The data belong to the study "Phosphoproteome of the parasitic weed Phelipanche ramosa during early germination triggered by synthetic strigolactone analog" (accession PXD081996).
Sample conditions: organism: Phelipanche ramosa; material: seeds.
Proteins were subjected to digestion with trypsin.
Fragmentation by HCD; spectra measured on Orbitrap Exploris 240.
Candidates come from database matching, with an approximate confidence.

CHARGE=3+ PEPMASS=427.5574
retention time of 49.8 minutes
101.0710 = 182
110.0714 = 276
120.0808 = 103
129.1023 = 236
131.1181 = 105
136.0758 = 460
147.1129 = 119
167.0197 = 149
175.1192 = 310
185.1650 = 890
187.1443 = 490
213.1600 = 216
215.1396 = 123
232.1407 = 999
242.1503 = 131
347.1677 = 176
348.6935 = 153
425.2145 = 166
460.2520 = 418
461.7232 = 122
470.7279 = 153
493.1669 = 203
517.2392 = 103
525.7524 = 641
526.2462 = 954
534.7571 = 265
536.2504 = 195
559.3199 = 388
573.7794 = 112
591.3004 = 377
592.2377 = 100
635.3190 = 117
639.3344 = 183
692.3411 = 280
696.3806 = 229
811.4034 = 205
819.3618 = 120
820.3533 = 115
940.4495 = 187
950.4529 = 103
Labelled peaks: 232.1407 = y2 | 526.2462 = y9-NH3++ | 185.1650 = a2 | 525.7524 = y9-H2O++ | 460.2520 = y4 | 559.3199 = y5 | 591.3004 = y10++ | 175.1192 = y1 | 110.0714 = immonium H | 534.7571 = y9++ | 696.3806 = y6 | 213.1600 = b2 | 940.4495 = y8 | 101.0710 = immonium Q | 347.1677 = y3 | 470.7279 = y8++ | 348.6935 = y6++ | 242.1503 = internal LQ | 461.7232 = y8-H2O++
Proposed sequence: VLQDEHVIDGR
Chance of being right: 0.99
PTMs: none | Formula: C54H89N17O19 | Theoretical neutral mass: 1279.6521 Da | Error: -1.3 ppm | Intensity explained: 65% | Cleavages seen: 9 of 10 | Observed mass: 1279.650 Da